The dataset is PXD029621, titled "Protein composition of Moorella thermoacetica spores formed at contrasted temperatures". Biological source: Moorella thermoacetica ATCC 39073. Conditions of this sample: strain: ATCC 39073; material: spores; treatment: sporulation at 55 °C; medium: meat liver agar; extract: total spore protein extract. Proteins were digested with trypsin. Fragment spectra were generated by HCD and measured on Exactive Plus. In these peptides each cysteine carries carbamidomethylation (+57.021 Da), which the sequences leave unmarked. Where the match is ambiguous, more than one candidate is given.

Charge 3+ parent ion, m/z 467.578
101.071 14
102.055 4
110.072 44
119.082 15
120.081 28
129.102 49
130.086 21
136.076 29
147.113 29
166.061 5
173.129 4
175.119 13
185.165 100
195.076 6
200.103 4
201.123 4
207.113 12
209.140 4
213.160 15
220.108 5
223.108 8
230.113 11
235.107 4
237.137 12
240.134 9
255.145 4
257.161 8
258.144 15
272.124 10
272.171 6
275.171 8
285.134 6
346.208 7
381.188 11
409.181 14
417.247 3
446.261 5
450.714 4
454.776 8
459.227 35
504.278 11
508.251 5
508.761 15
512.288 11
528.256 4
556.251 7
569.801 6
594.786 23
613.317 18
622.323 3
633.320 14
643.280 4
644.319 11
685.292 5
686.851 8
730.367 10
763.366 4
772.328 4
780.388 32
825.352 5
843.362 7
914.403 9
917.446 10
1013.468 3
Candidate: LVGDVHFESAAQK - very high, 99%
Molecular formula: C62H97N17O20 | Calculated mass: 1399.7096 Da | Intensity explained: 69% | Bonds covered: 11 of 12 | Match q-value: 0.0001 | Protein's organism: Moorella thermoacetica | Observed mass: 1399.712 Da | Order taken from the database: G3-D4
Assigned peaks: [(147.113, "y1"), (275.171, "y2"), (346.208, "y3"), (417.247, "y4"), (504.278, "y5"), (633.320, "y6"), (780.388, "y7"), (917.446, "y8"), (459.227, "y8^2+"), (508.761, "y9^2+"), (594.786, "y11^2+"), (644.319, "y12^2+"), (213.160, "b2"), (528.256, "b10^2+"), (129.102, "y1-H2O"), (130.086, "y1-NH3"), (257.161, "y2-H2O"), (258.144, "y2-NH3"), (763.366, "y7-NH3"), (450.714, "y8-NH3^2+"), (185.165, "a2"), (200.103, "AQ internal"), (209.140, "VH-CO internal"), (230.113, "SAA internal"), (237.137, "VH internal"), (272.124, "VGD internal"), (285.134, "HF internal"), (409.181, "GDVH internal"), (101.071, "imm. Q"), (102.055, "imm. E"), (110.072, "imm. H"), (120.081, "imm. F")]